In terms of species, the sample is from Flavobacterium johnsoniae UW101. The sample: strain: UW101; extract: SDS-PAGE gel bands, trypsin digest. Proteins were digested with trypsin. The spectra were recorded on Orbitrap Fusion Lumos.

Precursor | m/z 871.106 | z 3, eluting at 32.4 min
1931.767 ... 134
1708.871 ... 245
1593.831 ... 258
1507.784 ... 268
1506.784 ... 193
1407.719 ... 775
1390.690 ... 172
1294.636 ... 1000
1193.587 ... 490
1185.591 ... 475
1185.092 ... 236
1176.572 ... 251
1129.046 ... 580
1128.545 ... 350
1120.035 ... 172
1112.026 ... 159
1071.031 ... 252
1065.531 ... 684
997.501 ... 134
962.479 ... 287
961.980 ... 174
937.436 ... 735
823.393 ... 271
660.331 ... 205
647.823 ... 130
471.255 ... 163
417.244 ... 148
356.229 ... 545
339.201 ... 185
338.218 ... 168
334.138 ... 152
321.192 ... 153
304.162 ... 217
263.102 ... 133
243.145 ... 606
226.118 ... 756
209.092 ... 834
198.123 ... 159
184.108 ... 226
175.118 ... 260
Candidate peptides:
1. NKIDFASQNSVLTQKNYNEIER 0.99
Modified residues: none | Molecular formula: C112H179N33O39 | Cleavages seen: 17 of 21 | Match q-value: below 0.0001 | Taxon: Flavobacterium johnsoniae
Peak annotations: y1 175.118, y2 304.162, y3 417.244, y5 660.331, y6 823.393, y7 937.436, y8 1065.531, y9 1193.587, y10 1294.636, y10 2+ 647.823, y11 1407.719, y12 1506.784, y13 1593.831, y16 2+ 961.980, y17 2+ 997.501, y18 2+ 1071.031, y19 2+ 1128.545, y20 2+ 1185.092, b2 243.145, b3 356.229, b4 471.255, y9-NH3 1176.572, y11-NH3 1390.690, y19-NH3 2+ 1120.035, b2-NH3 226.118, b3-H2O 338.218, b3-NH3 339.201, int(DF) 263.102, int(DFA) 334.138, y16 2+ iso1 962.479, y19 2+ iso1 1129.046, y20 2+ iso1 1185.591, y12 iso1 1507.784